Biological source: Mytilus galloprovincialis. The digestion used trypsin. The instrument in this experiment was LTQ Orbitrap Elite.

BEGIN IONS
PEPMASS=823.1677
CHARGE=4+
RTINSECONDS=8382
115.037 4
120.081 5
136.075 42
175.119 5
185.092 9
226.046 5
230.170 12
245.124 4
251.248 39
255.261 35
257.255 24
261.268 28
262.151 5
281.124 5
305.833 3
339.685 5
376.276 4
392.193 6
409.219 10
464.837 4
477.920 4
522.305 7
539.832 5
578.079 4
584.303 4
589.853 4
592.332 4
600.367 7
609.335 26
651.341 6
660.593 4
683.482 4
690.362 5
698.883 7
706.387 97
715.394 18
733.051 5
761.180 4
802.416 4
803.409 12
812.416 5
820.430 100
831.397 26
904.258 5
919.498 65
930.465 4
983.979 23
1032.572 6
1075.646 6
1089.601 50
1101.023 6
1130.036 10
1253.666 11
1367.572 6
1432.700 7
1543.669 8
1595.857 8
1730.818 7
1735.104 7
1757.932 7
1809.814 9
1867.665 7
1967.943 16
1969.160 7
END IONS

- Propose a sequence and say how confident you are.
  (tmt)-RVDDNK(tmt)NYGDESDAYGLVNPSIFSR, confident

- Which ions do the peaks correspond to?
  y7 820.430, y6 706.387, y8 919.498, y10 1089.601, immonium Y 136.075, y5 609.335, b13(2+) 983.979, b4 715.394, y7-NH3 803.409, tag ion 230.170, y3 409.219, int. PS 185.092, y17-NH3 1809.814, b3 600.367, b22-NH3(2+) 1432.700, y4 522.305, y3-NH3 392.193, b15(2+) 1101.023, y2 262.151, immonium F 120.081, b5-NH3 812.416, y1 175.119, y7-H2O 802.416, y2-NH3 245.124

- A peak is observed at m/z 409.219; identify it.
  The ion at m/z 409.219 is y3, corresponding to the last 3 residues (FSR), charge 1+.